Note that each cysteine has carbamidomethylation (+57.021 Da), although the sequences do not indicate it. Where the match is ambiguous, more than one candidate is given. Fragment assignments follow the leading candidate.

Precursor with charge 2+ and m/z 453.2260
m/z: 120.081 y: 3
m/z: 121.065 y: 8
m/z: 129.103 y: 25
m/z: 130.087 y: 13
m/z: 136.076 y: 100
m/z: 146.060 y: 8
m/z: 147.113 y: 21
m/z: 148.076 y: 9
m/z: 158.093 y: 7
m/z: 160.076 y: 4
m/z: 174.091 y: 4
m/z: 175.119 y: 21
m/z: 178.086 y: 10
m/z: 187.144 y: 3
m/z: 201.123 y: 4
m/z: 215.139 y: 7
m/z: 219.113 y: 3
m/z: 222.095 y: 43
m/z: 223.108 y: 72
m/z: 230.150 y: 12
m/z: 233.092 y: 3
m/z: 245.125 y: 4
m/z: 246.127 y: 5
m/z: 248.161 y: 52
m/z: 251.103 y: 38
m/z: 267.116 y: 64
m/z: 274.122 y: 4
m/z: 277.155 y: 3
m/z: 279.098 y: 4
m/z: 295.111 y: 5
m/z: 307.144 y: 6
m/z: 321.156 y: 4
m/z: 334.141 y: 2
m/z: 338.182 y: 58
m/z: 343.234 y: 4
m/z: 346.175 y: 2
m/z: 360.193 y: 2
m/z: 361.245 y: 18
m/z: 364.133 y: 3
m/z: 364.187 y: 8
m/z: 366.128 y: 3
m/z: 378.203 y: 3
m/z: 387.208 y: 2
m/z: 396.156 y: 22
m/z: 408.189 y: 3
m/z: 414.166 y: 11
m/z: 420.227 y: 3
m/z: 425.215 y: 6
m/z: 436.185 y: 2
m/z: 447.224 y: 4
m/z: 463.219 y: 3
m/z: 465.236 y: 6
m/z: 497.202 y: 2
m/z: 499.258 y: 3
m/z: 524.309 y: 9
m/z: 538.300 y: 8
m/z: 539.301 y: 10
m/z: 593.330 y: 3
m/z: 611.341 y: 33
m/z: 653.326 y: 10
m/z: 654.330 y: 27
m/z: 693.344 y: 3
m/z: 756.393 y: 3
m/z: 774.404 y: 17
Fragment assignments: 136.076 immonium Y; 223.108 int(YS-CO); 267.116 a2; 248.161 y2; 251.103 int(YS); 611.341 y5; 129.103 y1-H2O; 396.156 int(YSY-H2O); 147.113 y1; 361.245 y3; 774.404 y6; 130.087 y1-NH3; 230.150 y2-H2O; 414.166 int(YSY); 524.309 y4; 364.187 int(SYI); 215.139 int(IT); 465.236 int(SYIT); 295.111 b2; 343.234 y3-H2O; 277.155 int(YI); 756.393 y6-H2O; 378.203 int(YIT); 187.144 int(IT-CO); 233.092 int(YS-H2O); 593.330 y5-H2O; 364.133 b3-H2O; 346.175 int(SYI-H2O); 360.193 int(YIT-H2O)
Peptide: MYSYITK (prob. 0.99)
Formula: C42H64N8O12S | Precursor mass error: +1.1 ppm | Explained intensity: 65% | Bond coverage: 6 of 6 | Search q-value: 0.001 | Measured neutral mass: 904.437 Da | Stretches of unproven order: none

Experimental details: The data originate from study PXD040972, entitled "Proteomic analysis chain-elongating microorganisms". Experimental condition: organism: Clostridium kluyveri-dominated enrichment culture; material: cell pellet; medium: mineral medium. Proteins were proteolysed with trypsin. Acquisition: HCD on Q Exactive.